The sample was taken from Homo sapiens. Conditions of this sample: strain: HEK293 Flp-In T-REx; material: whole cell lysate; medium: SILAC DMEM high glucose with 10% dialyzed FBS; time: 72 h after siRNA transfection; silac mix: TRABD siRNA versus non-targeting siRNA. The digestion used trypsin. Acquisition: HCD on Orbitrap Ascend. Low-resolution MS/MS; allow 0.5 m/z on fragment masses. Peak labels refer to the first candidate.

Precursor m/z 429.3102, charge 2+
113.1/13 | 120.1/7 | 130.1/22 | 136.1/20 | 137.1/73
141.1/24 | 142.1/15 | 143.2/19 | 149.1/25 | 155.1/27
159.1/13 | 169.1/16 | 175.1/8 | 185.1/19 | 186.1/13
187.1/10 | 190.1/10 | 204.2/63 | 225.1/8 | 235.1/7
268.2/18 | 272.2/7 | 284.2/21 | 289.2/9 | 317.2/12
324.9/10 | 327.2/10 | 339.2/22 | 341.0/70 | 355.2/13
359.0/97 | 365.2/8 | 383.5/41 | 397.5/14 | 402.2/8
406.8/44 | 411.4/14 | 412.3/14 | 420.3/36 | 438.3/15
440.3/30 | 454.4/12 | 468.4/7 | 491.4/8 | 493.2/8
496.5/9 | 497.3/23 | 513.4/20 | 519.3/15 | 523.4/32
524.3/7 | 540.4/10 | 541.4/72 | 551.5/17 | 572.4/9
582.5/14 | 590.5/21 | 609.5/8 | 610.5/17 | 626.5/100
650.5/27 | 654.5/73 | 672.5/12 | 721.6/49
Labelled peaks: y(1)-H2O 137.1 | y(7) 721.6 | y(1) 155.1 | y(6) 650.5 | y(3) 339.2 | b(6) 590.5 | y(2) 268.2 | y(5) 551.5 | y(4) 438.3 | b(5) 519.3 | b(2)-H2O 190.1 | b(3)-H2O 289.2 | b(6)-H2O 572.4 | b(4)-H2O 402.2 | a(5) 491.4
Potential peptides:
- K(+8.01)AVLVALK(+8.01), 90%
Modifications: a heavy SILAC label on K1 and a heavy SILAC label on K8
Formula: C28[13C]12H76N6[15N]4O9
Theoretical neutral mass: 856.6081 Da
Error: -2.6 ppm
Explained intensity: 22%
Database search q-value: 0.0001
Protein's organism: Homo sapiens
Observed mass: 856.606 Da
Order not shown by the fragments: none